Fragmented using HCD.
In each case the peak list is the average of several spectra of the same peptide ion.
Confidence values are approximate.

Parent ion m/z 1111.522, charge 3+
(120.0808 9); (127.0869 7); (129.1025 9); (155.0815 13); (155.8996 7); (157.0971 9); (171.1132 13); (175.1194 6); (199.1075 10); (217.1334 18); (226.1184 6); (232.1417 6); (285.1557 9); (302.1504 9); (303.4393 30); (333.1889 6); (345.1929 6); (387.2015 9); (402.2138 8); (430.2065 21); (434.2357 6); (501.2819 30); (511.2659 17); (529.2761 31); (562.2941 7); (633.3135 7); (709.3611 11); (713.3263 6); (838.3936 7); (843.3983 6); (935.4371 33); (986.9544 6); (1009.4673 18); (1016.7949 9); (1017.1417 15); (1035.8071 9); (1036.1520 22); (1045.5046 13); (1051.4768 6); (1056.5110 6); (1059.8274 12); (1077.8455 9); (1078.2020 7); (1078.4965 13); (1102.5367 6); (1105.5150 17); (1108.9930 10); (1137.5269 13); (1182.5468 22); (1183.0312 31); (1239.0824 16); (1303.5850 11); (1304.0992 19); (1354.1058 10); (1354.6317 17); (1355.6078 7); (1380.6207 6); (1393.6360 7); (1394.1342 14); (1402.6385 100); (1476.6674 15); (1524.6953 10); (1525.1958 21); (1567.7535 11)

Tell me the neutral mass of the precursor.
Take the m/z, subtract 1.00728, multiply what remains by 3, and you get 3331.544 Da.

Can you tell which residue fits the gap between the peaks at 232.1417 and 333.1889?
Gap 101.0472: threonine (T), residue mass 101.0477.

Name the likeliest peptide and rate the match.
* VGAGPFPTELFDETGEFLC(cam)KQGNEFGATTGR (prob. 99%)

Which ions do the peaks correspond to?
y25++ = 1402.6385 | y9-NH3+ = 935.4371 | b6+ = 529.2761 | y21++ iso1 = 1183.0312 | a6+ = 501.2819 | y21++ = 1182.5468 | y28+++ iso1 = 1036.1520 | y27++ iso1 = 1525.1958 | b24-NH3++ = 1304.0992 | y10+ = 1009.4673 | b6-H2O+ = 511.2659 | precursor-H2O+++ = 1105.5150 | y22++ = 1239.0824 | y25-NH3++ = 1394.1342 | y30+++ = 1078.4965 | y11+ = 1137.5269 | internal-GP = 155.0815 | internal-PT-CO = 171.1132 | y7+ = 709.3611 | y23++ = 1303.5850 | y20++ = 1108.9930 | y27++ = 1524.6953 | internal-PT = 199.1075 | y24++ = 1354.1058 | immonium F = 120.0808 | b4+ = 285.1557 | b2+ = 157.0971 | a2+ = 129.1025 | y28+++ = 1035.8071 | internal-GPF = 302.1504 | internal-LC(cam)K = 402.2138 | y6+ = 562.2941 | y8+ = 838.3936 | y12++ = 633.3135 | y25-H2O++ = 1393.6360 | internal-GP-CO = 127.0869 | y13++ = 713.3263 | y18++ = 986.9544 | y19++ = 1051.4768 | y2+ = 232.1417 | y3+ = 333.1889 | y4+ = 434.2357 | internal-AGP = 226.1184 | y15++ = 843.3983 | y1+ = 175.1194